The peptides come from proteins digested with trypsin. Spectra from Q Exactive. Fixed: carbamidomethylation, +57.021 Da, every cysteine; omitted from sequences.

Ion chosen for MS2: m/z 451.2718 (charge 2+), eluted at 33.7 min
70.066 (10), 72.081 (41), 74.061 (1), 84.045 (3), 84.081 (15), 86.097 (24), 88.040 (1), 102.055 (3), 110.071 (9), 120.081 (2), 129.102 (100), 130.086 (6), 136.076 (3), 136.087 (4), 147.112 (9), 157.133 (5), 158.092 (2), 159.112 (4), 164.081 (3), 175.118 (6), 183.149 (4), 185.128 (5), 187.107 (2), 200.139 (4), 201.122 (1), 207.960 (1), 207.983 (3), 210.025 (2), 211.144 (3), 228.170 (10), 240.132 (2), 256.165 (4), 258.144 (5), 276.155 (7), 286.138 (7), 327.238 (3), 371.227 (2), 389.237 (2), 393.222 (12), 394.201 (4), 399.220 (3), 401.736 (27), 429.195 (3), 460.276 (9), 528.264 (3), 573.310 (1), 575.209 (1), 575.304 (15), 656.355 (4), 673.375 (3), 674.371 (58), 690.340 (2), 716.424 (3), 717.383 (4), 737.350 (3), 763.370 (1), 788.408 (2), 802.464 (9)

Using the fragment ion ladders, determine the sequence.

With m/z 451.2718 and charge 2+, the precursor has a neutral mass of 900.529 Da.

y series, read from the C-terminus, starting from water plus a proton (19.018):
y1 147.112: +128.094 = K
y2 276.155: +129.043 = E
y3 389.237: +113.082 = L/I
y4 460.276: +71.039 = A
y5 575.304: +115.028 = D
y6 674.371: +99.067 = V
y7 802.464: +128.093 = K
From the final y ion to the full peptide (MH+): 99.07 = V

The b ladder begins at 1.007 (a proton) and is read from the N-terminus:
b2 228.170: +227.163 = a mass that would fit K + V
b3 327.238: +99.068 = V

Result: VKVDALEK, 900.528 Da (calculated). Note that the steps do not separate L from I.

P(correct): 99%
Peak annotations:
- y1, 147.112
- y2, 276.155
- y3, 389.237
- y4, 460.276
- y5, 575.304
- y6, 674.371
- y7, 802.464
- y7^2, 401.736
- b2, 228.170
- b3, 327.238
- y1-H2O, 129.102
- y1-NH3, 130.086
- y2-H2O, 258.144
- y3-H2O, 371.227
- y6-H2O, 656.355
- y7-NH3^2, 393.222
- b2-NH3, 211.144
- int. AL-CO, 157.133
- int. AL, 185.128
- int. VDA, 286.138
- int. VDAL, 399.220
- int. DALE, 429.195
- imm. V, 72.081
- imm. E-H2O, 84.045
- imm. K-NH3, 84.081
- imm. L/I, 86.097
- imm. D, 88.040
- imm. E, 102.055